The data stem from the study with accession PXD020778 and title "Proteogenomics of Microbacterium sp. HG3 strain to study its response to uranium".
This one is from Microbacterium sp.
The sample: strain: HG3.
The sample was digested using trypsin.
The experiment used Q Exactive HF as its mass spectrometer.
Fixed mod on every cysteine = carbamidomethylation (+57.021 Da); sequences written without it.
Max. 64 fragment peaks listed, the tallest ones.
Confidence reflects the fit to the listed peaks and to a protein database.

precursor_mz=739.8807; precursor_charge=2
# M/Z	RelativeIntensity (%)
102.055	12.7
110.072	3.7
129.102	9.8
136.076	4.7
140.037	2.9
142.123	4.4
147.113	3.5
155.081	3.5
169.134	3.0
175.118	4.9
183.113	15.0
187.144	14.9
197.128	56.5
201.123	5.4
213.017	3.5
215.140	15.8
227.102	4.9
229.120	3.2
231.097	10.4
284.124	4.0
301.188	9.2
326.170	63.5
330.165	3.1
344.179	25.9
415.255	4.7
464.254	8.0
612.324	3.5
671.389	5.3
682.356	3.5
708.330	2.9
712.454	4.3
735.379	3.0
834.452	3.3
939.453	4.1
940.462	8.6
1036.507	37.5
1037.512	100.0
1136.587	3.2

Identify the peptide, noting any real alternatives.
LTEVPGEAAFYGPK, 0.99

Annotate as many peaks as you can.
326.170 b3-H2O
197.128 b2-H2O
1036.507 y10
344.179 b3
215.140 b2
187.144 a2
102.055 immonium E
231.097 int TE
129.102 y1-H2O
301.188 y3
464.254 y4
201.123 int EV-CO
136.076 immonium Y
939.453 y9
284.124 int PGE
155.081 int PG
147.113 y1
682.356 y6
229.120 int EV
330.165 int TEV

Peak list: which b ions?
b2 and b3.

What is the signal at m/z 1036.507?
Peak at m/z 1036.507, assigned y10: the last 10 residues (PGEAAFYGPK), charge 1+.

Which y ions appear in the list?
y1, y3, y4, y6, y9 and y10.